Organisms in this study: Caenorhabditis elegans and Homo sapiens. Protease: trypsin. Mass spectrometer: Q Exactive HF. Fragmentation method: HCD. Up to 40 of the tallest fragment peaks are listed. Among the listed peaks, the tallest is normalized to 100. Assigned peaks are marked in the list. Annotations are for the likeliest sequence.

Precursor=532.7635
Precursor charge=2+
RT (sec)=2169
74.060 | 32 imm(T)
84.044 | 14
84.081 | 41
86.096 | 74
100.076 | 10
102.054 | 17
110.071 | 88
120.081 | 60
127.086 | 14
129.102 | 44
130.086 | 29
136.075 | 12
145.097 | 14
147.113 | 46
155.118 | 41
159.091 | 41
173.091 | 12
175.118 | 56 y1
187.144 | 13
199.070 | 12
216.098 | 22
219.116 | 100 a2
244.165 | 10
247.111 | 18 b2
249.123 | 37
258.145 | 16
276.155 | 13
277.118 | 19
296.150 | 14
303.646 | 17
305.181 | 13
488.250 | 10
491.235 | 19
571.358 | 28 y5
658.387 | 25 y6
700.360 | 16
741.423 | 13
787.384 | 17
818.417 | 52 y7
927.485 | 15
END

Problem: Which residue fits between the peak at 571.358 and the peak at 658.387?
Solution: The two peaks differ by 87.029; this matches serine (S), residue mass 87.032.

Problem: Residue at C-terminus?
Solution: That is arginine (R).

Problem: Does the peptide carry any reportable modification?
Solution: Yes, the peptide bears oxidation on M1 and carbamidomethylation on C3.

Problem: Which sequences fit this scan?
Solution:
1) M[Oxidation]VC[Carbamidomethyl]SPVTVR, high, 99%

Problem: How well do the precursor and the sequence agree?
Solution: m/z calculated: 532.7650. Resulting error: -2.8 ppm.

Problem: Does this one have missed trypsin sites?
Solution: No, none.

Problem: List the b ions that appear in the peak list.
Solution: b2.